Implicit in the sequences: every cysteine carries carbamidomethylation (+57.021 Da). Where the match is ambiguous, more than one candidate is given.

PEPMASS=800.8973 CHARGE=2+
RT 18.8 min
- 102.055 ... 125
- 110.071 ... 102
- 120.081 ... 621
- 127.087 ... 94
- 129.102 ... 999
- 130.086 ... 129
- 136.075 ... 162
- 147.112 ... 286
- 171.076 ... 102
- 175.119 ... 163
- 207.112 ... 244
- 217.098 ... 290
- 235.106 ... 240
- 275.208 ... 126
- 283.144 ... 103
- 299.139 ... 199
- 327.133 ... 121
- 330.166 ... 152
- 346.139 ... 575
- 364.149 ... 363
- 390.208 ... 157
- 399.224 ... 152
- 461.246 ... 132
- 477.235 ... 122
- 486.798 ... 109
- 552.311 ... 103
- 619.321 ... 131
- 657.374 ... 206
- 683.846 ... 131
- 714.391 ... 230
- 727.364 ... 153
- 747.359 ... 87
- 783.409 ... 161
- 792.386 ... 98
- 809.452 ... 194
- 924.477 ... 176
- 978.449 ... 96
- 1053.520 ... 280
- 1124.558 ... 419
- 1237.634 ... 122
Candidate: FSELAEDKENYKK
Posterior probability: 99%
Theoretical neutral mass: 1599.7781 Da | Error: +1.2 ppm | Share of listed intensity explained: 74% | Order taken from the database: K8-E9, N10-Y11
Annotation:
- 102.055 ... 125 <imm. E>
- 110.071 ... 102 <?>
- 120.081 ... 621 <imm. F>
- 127.087 ... 94 <?>
- 129.102 ... 999 <y1-H2O>
- 130.086 ... 129 <y1-NH3>
- 136.075 ... 162 <imm. Y>
- 147.112 ... 286 <y1>
- 171.076 ... 102 <?>
- 175.119 ... 163 <?>
- 207.112 ... 244 <a2>
- 217.098 ... 290 <b2-H2O>
- 235.106 ... 240 <b2>
- 275.208 ... 126 <y2>
- 283.144 ... 103 <?>
- 299.139 ... 199 <?>
- 327.133 ... 121 <?>
- 330.166 ... 152 <int. SEL>
- 346.139 ... 575 <b3-H2O>
- 364.149 ... 363 <b3>
- 390.208 ... 157 <?>
- 399.224 ... 152 <?>
- 461.246 ... 132 <?>
- 477.235 ... 122 <b4>
- 486.798 ... 109 <?>
- 552.311 ... 103 <y4>
- 619.321 ... 131 <y10²⁺>
- 657.374 ... 206 <?>
- 683.846 ... 131 <y11²⁺>
- 714.391 ... 230 <?>
- 727.364 ... 153 <y12²⁺>
- 747.359 ... 87 <?>
- 783.409 ... 161 <?>
- 792.386 ... 98 <precursor-NH3²⁺>
- 809.452 ... 194 <y6>
- 924.477 ... 176 <y7>
- 978.449 ... 96 <?>
- 1053.520 ... 280 <y8>
- 1124.558 ... 419 <y9>
- 1237.634 ... 122 <y10>

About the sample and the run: Derived from Homo sapiens. Experimental condition: run type: fraction series; strain: MHCC97H; material: cells; health: hepatocellular carcinoma; method: Q Exactive, data-dependent LC-MS/MS. How were the ions fragmented? By HCD.